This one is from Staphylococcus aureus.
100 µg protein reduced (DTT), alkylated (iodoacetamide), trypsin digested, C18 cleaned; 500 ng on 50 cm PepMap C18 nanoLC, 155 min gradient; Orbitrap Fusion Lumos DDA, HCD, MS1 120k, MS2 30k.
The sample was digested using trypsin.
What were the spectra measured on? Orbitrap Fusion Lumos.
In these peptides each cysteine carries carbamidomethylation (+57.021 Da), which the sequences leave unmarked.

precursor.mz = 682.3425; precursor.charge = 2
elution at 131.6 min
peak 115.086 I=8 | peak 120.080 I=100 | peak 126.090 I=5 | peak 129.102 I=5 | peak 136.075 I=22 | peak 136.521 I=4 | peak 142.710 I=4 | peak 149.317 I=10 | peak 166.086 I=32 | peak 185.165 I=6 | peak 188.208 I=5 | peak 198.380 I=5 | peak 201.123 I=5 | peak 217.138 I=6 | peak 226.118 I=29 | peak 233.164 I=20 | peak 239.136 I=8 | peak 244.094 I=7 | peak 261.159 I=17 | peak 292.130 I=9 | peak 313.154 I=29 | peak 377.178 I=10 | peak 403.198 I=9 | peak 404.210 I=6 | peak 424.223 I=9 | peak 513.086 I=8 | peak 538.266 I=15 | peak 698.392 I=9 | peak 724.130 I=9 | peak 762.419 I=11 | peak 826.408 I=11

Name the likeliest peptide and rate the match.
LFYLAM(+15.99)APQFF - 99%

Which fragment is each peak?
120.080 imm F
136.075 imm Y
166.086 y1
226.118 int PQ
233.164 a2
261.159 b2
313.154 y2
403.198 int LAM(+15.99)A
424.223 b3
538.266 y4
762.419 b7-CH4SO
826.408 b7

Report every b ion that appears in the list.
b2, b3 and b7.

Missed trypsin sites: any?
Zero.

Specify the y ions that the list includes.
y1, y2 and y4.